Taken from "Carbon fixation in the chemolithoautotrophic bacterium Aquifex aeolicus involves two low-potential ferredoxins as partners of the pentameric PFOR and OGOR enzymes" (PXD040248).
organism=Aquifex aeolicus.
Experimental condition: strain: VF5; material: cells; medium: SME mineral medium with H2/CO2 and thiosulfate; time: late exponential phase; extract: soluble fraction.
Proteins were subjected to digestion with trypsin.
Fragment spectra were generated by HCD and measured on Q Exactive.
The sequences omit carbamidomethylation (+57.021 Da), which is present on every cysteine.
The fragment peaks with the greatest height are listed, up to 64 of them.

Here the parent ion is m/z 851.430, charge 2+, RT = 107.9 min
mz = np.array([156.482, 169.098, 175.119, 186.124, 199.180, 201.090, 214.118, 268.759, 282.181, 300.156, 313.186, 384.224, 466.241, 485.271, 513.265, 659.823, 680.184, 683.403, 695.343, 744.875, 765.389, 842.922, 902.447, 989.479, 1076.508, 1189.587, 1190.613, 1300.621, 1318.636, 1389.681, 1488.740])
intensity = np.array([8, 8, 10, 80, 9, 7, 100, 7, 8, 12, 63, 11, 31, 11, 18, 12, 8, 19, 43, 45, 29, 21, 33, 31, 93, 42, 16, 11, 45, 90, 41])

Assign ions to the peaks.
175.119 y(1), 186.124 a(2), 214.118 b(2), 300.156 int(VAE), 313.186 b(3), 384.224 b(4), 466.241 y(3), 485.271 a(5), 513.265 b(5), 659.823 y(11)++, 695.343 y(12)++, 744.875 y(13)++, 765.389 y(6), 842.922 precursor-NH3++, 902.447 y(7), 989.479 y(8), 1076.508 y(9), 1189.587 y(10), 1300.621 y(11)-H2O, 1318.636 y(11), 1389.681 y(12), 1488.740 y(13)

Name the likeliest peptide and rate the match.
NVVAEISSHALDQYR
Confidence: 99%
Other possibilities: none close

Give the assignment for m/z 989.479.
The annotation at m/z 989.479 is y(8), which stands for the last 8 residues (SHALDQYR), charge 1+.

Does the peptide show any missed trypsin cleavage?
Missed cleavages: none.

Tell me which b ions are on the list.
b2, b3, b4 and b5.

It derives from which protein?
UDP-N-acetylmuramoyl-L-alanyl-D-glutamate--2,6-diaminopimelate ligase (murE, O67631), residues 171 to 185.